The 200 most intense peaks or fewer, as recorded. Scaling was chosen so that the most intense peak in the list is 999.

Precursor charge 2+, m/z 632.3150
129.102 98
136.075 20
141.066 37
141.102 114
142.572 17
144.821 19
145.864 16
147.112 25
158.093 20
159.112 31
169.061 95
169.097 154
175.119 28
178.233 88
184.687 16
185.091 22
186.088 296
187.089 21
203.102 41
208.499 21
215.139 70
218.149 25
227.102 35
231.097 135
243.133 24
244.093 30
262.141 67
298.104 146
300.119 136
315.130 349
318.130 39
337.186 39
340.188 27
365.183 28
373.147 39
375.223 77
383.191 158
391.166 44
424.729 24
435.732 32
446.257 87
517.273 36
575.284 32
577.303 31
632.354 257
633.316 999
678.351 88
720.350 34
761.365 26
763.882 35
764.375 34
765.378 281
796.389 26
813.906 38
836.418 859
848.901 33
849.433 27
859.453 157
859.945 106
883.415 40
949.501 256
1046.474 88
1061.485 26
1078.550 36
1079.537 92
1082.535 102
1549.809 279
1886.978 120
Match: ANEIASTMAIDK, probability 99%
Formula: C52H90N14O20S
Monoisotopic mass: 1262.6177 Da
Mass error: -1.7 ppm
Share of listed intensity explained: 46%
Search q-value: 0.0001
Taxon: Trichoplusia ni
Residues the ladder does not order: A1-N2
Peaks accounted for:
y1-H2O	129.102
y1	147.112
a2	158.093
b2-NH3	169.061
b2	186.088
b2 isotope	187.089
internal-EI-CO	215.139
internal-EI	243.133
internal-NE	244.093
y2	262.141
b3-NH3	298.104
b3	315.130
y3	375.223
y7++	383.191
internal-ASTM	391.166
y4	446.257
y5	577.303
y6	678.351
y7	765.378
y8	836.418
y9	949.501
y10	1078.550

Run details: The study covers Spodoptera frugiperda and Trichoplusia ni. Sample conditions: strain: High Five; material: cells; extract: tryptic peptides, high pH reversed-phase prefractionated; method: MaxQuant Andromeda peak list, HCD FTMS. Proteins were digested with trypsin. Fragment m/z values are singly charged equivalents where a charge could be assigned, and as recorded otherwise.